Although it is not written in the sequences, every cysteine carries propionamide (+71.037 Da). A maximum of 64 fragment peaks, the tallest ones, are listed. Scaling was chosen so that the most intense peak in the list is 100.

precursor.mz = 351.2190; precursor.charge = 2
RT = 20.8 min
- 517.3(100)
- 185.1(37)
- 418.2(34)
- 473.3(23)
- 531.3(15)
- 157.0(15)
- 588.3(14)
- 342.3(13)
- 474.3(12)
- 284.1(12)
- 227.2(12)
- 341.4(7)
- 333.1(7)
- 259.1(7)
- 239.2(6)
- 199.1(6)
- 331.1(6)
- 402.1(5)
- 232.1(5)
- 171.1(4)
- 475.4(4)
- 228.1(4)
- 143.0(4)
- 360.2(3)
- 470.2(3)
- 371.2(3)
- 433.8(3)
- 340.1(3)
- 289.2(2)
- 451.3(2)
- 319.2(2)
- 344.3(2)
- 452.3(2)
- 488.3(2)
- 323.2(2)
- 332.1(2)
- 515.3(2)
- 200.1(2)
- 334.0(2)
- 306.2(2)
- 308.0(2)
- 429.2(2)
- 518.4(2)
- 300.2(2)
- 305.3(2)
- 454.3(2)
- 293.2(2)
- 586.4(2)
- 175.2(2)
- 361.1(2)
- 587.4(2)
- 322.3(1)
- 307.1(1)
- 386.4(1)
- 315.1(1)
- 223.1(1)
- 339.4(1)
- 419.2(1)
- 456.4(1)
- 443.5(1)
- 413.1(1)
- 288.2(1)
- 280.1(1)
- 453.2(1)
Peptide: IAVSVGR
Confidence: very strong
Formula: C30H56N10O9; Monoisotopic mass: 700.4232 Da; Mass error: +0.4 ppm; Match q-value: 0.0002
Matched peaks: y1-18 or a2 = 157.0, b2 = 185.1, y2 = 232.1, b3 = 284.1, y3 = 331.1, precursor-18^2 = 342.3, b4 = 371.2, y4 = 418.2, y4 13C = 419.2, b5 = 470.2, y5 = 517.3, y5 13C = 518.4, y6 = 588.3

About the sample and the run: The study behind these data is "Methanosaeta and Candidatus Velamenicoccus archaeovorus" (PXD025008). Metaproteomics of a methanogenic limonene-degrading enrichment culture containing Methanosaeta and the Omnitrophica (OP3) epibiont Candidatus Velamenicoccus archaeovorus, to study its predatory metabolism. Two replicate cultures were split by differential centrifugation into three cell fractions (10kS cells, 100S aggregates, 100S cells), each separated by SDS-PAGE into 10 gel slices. Sample details: run type: fraction series; organism: Methanosaeta and Candidatus Velamenicoccus archaeovorus (enrichment culture); material: cells; medium: methanogenic medium with limonene as carbon source; extract: 10 000 S pellet (10kS cells); fraction: gel slice 04. The protease here was trypsin. Instrument: LTQ Orbitrap Velos, CID. Fragment m/z values are accurate only to about 0.5.